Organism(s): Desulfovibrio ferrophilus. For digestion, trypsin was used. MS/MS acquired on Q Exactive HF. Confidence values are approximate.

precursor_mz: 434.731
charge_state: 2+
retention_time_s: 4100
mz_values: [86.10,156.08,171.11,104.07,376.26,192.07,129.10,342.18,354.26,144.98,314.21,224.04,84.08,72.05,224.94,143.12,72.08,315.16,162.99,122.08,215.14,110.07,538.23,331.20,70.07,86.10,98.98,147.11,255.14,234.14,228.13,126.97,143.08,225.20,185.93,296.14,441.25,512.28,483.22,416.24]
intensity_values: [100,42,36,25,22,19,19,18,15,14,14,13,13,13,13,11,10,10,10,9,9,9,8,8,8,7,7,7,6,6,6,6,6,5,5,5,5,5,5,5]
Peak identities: 72.08 immonium V, 86.10 immonium L/I, 110.07 immonium H, 143.12 a2, 156.08 y1, 171.11 b2, 255.14 y2, 342.18 y3, 441.25 y4, 512.28 y5
Best match: LGADAVSVH
Match probability: 0.99
Molecular formula: C37H61N11O13
Calculated monoisotopic mass: 867.4450 Da
Share of listed intensity explained: 44%
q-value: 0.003
Protein match: 2-amino-3,7-dideoxy-D-threo-hept-6-ulosonate synthase (DFE_1897, A0A2Z6AZK3)
Location: 104-112
Species: Desulfovibrio ferrophilus